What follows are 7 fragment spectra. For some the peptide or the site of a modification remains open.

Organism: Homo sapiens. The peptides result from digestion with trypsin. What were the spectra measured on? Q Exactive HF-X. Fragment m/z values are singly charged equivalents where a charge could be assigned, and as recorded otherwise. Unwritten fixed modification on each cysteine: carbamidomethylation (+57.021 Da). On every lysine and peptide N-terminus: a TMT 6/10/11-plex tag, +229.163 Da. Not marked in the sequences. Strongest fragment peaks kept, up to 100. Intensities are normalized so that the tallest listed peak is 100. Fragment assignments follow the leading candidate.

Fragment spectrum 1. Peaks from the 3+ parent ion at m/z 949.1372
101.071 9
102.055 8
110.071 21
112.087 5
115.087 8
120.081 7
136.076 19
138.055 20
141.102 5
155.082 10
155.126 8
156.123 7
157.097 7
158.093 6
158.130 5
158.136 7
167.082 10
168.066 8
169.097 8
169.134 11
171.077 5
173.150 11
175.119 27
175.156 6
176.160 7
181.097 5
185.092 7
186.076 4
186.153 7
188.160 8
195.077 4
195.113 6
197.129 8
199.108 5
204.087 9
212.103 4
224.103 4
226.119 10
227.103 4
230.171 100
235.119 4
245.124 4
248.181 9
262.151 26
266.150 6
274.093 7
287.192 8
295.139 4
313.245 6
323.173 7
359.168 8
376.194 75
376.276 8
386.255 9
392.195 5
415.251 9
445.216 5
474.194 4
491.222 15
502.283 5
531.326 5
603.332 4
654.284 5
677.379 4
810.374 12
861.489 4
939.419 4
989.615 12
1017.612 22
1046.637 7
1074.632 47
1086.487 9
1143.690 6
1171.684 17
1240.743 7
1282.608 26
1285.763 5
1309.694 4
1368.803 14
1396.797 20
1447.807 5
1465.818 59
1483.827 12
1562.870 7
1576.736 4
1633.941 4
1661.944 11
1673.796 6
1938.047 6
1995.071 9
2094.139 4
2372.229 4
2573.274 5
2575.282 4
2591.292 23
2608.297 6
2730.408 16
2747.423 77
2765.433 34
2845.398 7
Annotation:
mz,ion
175.119,y1
262.151,y2
376.194,y3
491.222,y4
287.192,b1
415.251,b2
502.283,b3
603.332,b4
1017.612,b6
1074.632,b7
1171.684,b8
1396.797,b10
1483.827,b11
158.093,y1-NH3
245.124,y2-NH3
359.168,y3-NH3
474.194,y4-NH3
1465.818,b11-H2O
1562.870,b12-H2O
1661.944,b13-H2O
1938.047,b15-H2O
1995.071,b16-H2O
2094.139,b17-H2O
989.615,a6
1046.637,a7
1143.690,a8
1368.803,a10
2845.398,prec
323.173,int. PPQ
101.071,Q immonium
102.055,E immonium
112.087,R-NH3 immonium
120.081,F immonium
136.076,Y immonium
230.171,intact tag
Best hit: GQSTGKGPPQSPVFEGVY(+79.97)N(+0.98)NSR
Conf.: 0.90
Chemical formula: C115[13C]8H192N31[15N]2O42P
Matched intensity: 51%

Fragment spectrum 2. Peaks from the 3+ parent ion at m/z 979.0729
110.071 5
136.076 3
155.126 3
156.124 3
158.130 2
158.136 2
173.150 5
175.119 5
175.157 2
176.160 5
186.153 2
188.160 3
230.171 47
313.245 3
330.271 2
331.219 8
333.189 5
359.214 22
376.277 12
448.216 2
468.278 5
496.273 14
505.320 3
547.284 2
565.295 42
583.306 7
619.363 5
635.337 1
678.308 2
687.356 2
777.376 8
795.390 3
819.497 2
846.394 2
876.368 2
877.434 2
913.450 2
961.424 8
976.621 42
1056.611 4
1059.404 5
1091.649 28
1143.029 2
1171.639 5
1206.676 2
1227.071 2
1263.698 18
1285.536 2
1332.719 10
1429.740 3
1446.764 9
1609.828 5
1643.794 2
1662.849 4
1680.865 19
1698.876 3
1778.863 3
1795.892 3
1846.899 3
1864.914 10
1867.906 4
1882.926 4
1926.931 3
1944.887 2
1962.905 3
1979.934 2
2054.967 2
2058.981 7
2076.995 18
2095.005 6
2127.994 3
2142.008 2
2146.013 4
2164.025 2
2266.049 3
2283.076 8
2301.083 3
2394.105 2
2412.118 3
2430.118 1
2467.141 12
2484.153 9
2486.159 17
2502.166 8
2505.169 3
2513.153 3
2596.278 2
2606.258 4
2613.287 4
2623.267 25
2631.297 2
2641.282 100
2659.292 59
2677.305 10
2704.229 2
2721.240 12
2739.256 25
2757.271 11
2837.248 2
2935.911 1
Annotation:
mz,ion
376.277,y1
505.320,y2
619.363,y3
976.621,y4
1091.649,y5
1206.676,y6
1263.698,y7
359.214,b1
496.273,b2
1332.719,y8-H3PO4
1446.764,y9-H3PO4
1609.828,y10-H3PO4
1680.865,y11-H3PO4
1795.892,y12-H3PO4
1962.905,y13-H3PO4
565.295,b3-H3PO4
777.376,b5-H3PO4
1059.404,b7-H3PO4
331.219,a1
468.278,a2
110.071,H immonium
136.076,Y immonium
230.171,intact tag
Best hit: EHS(+79.97)PDS(+79.97)DAYNS(+79.97)GDDKNEK
Conf.: 0.98
Chemical formula: C104[13C]12H181N27[15N]3O52P3
Matched intensity: 39%

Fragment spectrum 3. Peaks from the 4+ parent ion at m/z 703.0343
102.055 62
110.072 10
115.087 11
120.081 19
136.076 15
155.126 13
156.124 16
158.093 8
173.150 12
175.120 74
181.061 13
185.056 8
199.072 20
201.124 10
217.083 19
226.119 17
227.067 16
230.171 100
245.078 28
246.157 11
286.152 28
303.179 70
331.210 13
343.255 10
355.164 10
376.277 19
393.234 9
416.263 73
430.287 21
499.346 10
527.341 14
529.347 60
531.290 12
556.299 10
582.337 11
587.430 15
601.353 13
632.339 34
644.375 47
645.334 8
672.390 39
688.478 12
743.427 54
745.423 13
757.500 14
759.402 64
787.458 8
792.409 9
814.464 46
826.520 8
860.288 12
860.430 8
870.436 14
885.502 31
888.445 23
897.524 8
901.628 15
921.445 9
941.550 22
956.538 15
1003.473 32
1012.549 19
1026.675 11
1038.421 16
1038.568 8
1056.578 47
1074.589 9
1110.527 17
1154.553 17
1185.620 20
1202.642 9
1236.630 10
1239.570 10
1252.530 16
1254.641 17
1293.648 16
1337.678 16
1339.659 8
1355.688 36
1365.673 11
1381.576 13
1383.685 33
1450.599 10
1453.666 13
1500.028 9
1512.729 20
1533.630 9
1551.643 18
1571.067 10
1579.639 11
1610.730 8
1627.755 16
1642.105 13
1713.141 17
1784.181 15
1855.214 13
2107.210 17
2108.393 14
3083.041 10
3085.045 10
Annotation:
mz,ion
175.120,y1
303.179,y2
416.263,y3
529.347,y4
644.375,y5
759.402,y6
888.445,y7
1003.473,y8
587.430,b1
688.478,b2
1252.530,b6
1381.576,b7
158.093,y1-NH3
286.152,y2-NH3
870.436,y7-H2O
757.500,b3-H3PO4
1154.553,b6-H3PO4
1450.599,b8-H3PO4
1579.639,b9-H3PO4
102.055,E immonium
230.171,intact tag
Best hit: KTS(+79.97)S(+79.97)DDES(+79.97)EEDEDDLLQR
Conf.: 0.95
Chemical formula: C98[13C]8H174N25[15N]2O55P3
Matched intensity: 38%

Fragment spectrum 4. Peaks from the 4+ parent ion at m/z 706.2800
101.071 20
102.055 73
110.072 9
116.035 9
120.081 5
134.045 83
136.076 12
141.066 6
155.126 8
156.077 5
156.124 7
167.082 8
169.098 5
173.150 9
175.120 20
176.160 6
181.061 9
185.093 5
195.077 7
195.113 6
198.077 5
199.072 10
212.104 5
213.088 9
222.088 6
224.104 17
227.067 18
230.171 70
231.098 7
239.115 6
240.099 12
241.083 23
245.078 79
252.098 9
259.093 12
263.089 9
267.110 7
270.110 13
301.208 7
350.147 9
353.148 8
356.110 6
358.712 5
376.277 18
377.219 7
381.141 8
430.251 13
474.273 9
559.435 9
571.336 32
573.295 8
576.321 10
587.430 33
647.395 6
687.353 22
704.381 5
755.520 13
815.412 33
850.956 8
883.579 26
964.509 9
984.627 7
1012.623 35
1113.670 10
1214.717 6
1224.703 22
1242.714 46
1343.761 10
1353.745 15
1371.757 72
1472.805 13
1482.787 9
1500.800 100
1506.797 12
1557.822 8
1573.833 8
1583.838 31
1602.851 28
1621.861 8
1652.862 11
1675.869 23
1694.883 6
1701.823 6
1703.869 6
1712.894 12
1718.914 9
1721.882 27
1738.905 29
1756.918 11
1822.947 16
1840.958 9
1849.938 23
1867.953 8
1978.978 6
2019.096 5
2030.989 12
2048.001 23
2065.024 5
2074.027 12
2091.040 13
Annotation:
mz,ion
134.045,y1
263.089,y2
587.430,b1
755.520,b3
883.579,b4
1012.623,b5
571.336,b6^2+
1242.714,b7
1371.757,b8
1500.800,b9
116.035,y1-H2O
245.078,y2-H2O
1224.703,b7-H2O
1353.745,b8-H2O
1482.787,b9-H2O
1583.838,b10-H2O
559.435,a1
984.627,a5
1214.717,a7
1343.761,a8
1472.805,a9
101.071,Q immonium
102.055,E immonium
230.171,intact tag
Best hit: KPAQEETEETS(+79.97)S(+79.97)QES(+79.97)AEED
Conf.: 0.45
Also possible: KPAQEETEET(+79.97)SS(+79.97)QES(+79.97)AEED - 0.20; KPAQEETEET(+79.97)S(+79.97)SQES(+79.97)AEED - 0.15; KPAQEETEET(+79.97)S(+79.97)S(+79.97)QESAEED - 0.10

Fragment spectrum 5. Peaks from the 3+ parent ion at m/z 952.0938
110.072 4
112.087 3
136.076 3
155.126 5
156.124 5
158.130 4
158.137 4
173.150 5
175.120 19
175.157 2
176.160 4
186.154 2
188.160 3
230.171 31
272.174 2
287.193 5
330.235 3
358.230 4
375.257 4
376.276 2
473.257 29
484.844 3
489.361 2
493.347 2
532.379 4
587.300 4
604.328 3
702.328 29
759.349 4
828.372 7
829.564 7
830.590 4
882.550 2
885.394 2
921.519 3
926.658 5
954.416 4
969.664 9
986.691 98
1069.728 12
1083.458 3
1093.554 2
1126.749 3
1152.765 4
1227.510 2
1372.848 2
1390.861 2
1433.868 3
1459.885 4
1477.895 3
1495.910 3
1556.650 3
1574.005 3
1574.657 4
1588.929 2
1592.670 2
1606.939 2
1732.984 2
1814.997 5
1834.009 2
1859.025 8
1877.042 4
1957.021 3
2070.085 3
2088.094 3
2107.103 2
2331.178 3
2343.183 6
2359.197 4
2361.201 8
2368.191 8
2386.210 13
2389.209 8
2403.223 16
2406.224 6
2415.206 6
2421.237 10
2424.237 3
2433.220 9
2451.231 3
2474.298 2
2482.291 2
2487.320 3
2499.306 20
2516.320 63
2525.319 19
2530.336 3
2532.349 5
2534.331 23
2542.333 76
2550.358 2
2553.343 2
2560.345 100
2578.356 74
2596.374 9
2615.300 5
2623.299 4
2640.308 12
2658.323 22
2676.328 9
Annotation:
mz,ion
175.120,y1
532.379,y2
986.691,y4
287.193,b1
358.230,b2
473.257,b3
587.300,b4
702.328,b5
759.349,b6
969.664,y4-NH3
1069.728,y5-H3PO4
1390.861,y8-H3PO4
1477.895,y9-H3PO4
1606.939,y10-H3PO4
828.372,b7-H3PO4
885.394,b8-H3PO4
330.235,a2
112.087,R-NH3 immonium
136.076,Y immonium
230.171,intact tag
Best hit: GADNDGS(+79.97)GS(+79.97)ESGYTT(+79.97)PKKR
Conf.: 0.95
Chemical formula: C101[13C]12H186N28[15N]3O48P3
Matched intensity: 28%

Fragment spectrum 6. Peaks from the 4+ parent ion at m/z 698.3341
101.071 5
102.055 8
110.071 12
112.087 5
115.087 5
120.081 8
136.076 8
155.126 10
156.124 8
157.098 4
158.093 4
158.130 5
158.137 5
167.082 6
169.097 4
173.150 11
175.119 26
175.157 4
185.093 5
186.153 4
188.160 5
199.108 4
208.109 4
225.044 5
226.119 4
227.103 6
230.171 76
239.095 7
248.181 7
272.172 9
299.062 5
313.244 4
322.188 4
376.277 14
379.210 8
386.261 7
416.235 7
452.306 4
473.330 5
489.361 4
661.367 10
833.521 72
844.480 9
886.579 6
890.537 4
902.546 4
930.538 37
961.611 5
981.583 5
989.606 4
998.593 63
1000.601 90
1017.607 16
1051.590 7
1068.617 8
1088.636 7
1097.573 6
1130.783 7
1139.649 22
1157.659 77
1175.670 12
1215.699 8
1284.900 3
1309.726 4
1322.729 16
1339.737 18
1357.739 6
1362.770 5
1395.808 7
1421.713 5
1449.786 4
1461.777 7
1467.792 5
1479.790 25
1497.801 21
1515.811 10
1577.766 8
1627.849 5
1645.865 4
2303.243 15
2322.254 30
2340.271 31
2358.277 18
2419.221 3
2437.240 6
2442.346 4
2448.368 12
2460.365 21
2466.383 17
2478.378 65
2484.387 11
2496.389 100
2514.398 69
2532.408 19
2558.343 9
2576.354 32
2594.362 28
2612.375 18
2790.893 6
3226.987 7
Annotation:
mz,ion
175.119,y1
322.188,y2
379.210,y3
833.521,y5
1017.607,y7
416.235,b2
886.579,b4
1088.636,b6
158.093,y1-NH3
902.546,y6-H2O
1157.659,b7-H3PO4
1421.713,b9-H3PO4
102.055,E immonium
112.087,R-NH3 immonium
120.081,F immonium
230.171,intact tag
Best hit: GEIKDSS(+79.97)PS(+79.97)SS(+79.97)PSPKGFR
Conf.: 0.20
Also possible: GEIKDSSPS(+79.97)S(+79.97)S(+79.97)PSPKGFR - 0.20; GEIKDSSPSS(+79.97)S(+79.97)PS(+79.97)PKGFR - 0.10; GEIKDSSPS(+79.97)SS(+79.97)PS(+79.97)PKGFR - 0.10; other - 0.40

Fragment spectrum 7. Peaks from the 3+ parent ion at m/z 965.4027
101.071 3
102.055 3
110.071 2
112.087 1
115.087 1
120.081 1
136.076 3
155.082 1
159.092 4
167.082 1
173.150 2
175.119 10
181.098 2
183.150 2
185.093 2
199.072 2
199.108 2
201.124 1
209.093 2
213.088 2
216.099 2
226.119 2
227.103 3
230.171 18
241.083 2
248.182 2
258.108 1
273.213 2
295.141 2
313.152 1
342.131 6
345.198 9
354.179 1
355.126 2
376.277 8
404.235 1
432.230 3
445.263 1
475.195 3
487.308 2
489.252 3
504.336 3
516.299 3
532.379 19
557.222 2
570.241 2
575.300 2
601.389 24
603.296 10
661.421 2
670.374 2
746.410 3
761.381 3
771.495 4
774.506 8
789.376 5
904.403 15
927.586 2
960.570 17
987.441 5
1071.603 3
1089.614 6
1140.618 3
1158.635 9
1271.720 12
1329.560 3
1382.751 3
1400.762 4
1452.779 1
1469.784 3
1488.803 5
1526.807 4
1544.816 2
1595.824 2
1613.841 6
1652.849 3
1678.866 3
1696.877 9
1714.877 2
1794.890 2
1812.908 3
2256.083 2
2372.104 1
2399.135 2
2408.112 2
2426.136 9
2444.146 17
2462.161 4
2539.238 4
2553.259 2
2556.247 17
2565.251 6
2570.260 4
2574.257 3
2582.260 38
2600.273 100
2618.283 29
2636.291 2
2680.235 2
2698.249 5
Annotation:
mz,ion
175.119,y1
532.379,y2
661.421,y3
774.506,y4
960.570,y6
1089.614,y7
345.198,b1
432.230,b2
489.252,b3
603.296,b4
789.376,b5
904.403,b6
1071.603,y7-H2O
1158.635,y8-H3PO4
1271.720,y9-H3PO4
1400.762,y10-H3PO4
1544.816,y12-H3PO4
987.441,b7-H3PO4
404.235,a2
575.300,a4
761.381,a5
102.055,E immonium
112.087,R-NH3 immonium
159.092,W immonium
230.171,intact tag
Best hit: DSGNWDT(+79.97)S(+79.97)GSELS(+79.97)EGELEKR
Conf.: 0.80
Also possible: DSGNWDT(+79.97)SGS(+79.97)ELS(+79.97)EGELEKR - 0.10; DSGNWDTS(+79.97)GS(+79.97)ELS(+79.97)EGELEKR - 0.05